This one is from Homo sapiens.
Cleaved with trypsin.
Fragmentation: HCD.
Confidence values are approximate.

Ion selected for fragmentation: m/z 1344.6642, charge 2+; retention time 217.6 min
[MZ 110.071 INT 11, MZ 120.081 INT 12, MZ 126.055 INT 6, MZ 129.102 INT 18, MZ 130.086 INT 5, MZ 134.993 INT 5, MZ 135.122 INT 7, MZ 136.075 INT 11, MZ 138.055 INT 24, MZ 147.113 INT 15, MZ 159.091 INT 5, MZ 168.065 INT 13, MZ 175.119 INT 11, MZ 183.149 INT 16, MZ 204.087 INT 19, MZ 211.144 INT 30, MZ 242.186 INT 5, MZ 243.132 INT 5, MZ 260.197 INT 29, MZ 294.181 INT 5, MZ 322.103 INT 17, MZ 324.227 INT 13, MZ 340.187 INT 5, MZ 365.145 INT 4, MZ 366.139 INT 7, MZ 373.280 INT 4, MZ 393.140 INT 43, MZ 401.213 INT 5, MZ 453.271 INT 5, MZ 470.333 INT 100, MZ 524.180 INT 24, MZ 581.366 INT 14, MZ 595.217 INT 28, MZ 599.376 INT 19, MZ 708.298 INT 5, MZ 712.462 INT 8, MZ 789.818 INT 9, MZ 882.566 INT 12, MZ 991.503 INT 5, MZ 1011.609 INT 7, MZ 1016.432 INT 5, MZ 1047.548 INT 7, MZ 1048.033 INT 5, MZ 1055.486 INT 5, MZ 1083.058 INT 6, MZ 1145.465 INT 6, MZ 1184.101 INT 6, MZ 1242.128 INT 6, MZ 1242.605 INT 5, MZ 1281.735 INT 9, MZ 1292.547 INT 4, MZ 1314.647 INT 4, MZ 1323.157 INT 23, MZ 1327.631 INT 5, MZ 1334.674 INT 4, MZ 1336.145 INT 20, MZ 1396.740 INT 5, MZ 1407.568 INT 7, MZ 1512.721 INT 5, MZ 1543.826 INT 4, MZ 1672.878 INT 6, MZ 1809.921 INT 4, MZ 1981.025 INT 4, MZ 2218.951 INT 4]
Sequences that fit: {"[+43.0058]-YDAMALGNHEFDNGVEGLIEPLLK": "high, 90%"}
Elemental formula: C119H182N30O39S; Calculated mass: 2687.2901 Da; Precursor mass error: +8.8 ppm; Protein: 5'-nucleotidase (NT5E, P21589); Residues: 110-133; Taxon: Homo sapiens; Measured neutral mass: 2687.314 Da; Residues whose order the peaks leave open: Y1-D2, G7-N8, N13-G14, G17-L18
Peaks accounted for:
- 110.071: imm(H)
- 120.081: imm(F)
- 129.102: y1-H2O
- 130.086: y1-NH3
- 136.075: imm(Y)
- 147.113: y1
- 183.149: int PL-CO
- 211.144: int PL
- 242.186: y2-H2O
- 243.132: int IE
- 260.197: y2
- 322.103: b2
- 324.227: int PLL
- 340.187: int IEP
- 365.145: a3
- 373.280: y3
- 393.140: b3
- 453.271: int LIEP
- 470.333: y4
- 524.180: b4
- 581.366: y5-H2O
- 595.217: b5
- 599.376: y5
- 708.298: b6
- 712.462: y6
- 789.818: b14²⁺
- 882.566: y8
- 1011.609: y9
- 1016.432: b9
- 1047.548: y19²⁺
- 1083.058: y20²⁺
- 1145.465: b10
- 1184.101: y22²⁺
- 1281.735: y12
- 1292.547: b11
- 1336.145: precursor-NH3²⁺
- 1407.568: b12
- 1543.826: y14
- 1672.878: y15
- 1809.921: y16
- 2218.951: b20